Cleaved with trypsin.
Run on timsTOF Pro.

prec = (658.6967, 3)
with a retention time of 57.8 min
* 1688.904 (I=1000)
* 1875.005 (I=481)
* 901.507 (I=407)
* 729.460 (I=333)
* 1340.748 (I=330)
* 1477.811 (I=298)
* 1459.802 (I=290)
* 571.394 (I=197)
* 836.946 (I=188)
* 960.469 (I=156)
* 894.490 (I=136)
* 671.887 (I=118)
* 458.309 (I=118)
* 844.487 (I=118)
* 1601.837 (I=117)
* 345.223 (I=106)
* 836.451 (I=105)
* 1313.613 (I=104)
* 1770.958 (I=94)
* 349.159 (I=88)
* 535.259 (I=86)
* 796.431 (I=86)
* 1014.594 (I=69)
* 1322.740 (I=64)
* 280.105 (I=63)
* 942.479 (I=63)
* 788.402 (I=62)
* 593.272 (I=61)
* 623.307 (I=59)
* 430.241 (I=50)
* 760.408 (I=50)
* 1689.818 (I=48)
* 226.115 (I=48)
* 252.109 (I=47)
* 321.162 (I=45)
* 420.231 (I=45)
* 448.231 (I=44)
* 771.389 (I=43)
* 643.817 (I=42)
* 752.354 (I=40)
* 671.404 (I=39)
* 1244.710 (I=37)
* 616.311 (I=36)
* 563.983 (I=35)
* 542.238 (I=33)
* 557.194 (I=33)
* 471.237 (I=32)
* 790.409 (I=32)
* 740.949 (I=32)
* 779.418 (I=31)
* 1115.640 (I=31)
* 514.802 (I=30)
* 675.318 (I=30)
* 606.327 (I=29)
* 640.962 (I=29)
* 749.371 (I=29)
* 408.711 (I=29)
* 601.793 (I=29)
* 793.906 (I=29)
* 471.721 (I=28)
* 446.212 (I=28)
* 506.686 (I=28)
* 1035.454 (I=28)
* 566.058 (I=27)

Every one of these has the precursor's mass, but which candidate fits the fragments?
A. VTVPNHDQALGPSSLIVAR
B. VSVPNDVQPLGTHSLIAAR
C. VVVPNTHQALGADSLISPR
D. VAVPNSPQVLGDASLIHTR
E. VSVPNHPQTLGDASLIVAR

VSVPNHPQTLGDASLIVAR, labeled E. Counting the matched b and y ions gives 5 for A, 5 for B, 2 for C, 1 for D and 15 for E.

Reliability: 99%
Explained peaks: 1688.904 y16 | 1875.005 y18 | 901.507 y9 | 729.460 y7 | 1340.748 y13 | 1477.811 y14 | 1459.802 y14-H2O | 571.394 y5 | 836.946 y16-NH3 2+ isotope | 894.490 y17 2+ | 458.309 y4 | 844.487 y8 | 345.223 y3 | 836.451 y16-NH3 2+ | 1770.958 y17-NH3 | 349.159 internal PNH | 796.431 y15 2+ | 1014.594 y10 | 1322.740 y13-H2O | 942.479 b9-H2O | 623.307 b12 2+ | 252.109 internal NH | 448.231 internal VPNH | 1115.640 y11 | 675.318 internal PNHPQT | 446.212 internal PNHP